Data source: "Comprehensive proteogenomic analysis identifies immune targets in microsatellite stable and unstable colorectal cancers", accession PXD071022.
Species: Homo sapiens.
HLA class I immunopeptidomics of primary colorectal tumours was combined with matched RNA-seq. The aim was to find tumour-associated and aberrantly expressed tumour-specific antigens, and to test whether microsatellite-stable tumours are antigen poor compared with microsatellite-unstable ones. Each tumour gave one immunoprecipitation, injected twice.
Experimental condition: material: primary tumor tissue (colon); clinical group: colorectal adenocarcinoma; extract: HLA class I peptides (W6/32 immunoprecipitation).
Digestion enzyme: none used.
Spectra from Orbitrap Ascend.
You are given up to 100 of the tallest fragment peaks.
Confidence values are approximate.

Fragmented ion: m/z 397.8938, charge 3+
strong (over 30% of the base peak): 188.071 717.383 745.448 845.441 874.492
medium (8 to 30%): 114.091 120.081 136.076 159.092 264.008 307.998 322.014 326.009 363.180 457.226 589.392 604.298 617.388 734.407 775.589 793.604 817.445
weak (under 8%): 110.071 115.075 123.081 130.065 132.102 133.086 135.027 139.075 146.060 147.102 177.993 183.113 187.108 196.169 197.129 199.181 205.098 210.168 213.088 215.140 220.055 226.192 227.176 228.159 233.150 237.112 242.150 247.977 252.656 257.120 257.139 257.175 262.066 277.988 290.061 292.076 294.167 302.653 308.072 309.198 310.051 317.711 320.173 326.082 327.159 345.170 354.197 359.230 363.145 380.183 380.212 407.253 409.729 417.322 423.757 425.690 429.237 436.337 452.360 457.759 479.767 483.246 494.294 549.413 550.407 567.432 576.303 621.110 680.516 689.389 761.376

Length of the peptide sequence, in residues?
Peptide length = 9 residues.

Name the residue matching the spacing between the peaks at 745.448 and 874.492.
A residue mass of 129.043, that of glutamate (E), matches the observed gap of 129.044.

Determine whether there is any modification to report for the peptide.
No.

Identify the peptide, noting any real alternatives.
HRLPLQELW - confident

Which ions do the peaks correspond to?
110.071 is immonium H | 139.075 is b2-NH3^2 | 159.092 is immonium W | 205.098 is y1 | 252.656 is b4^2 | 294.167 is b2 | 309.198 is b5^2 | 407.253 is b3 | 429.237 is b7-NH3^2 | 494.294 is b8^2 | 589.392 is a5 | 617.388 is b5 | 745.448 is b6 | 874.492 is b7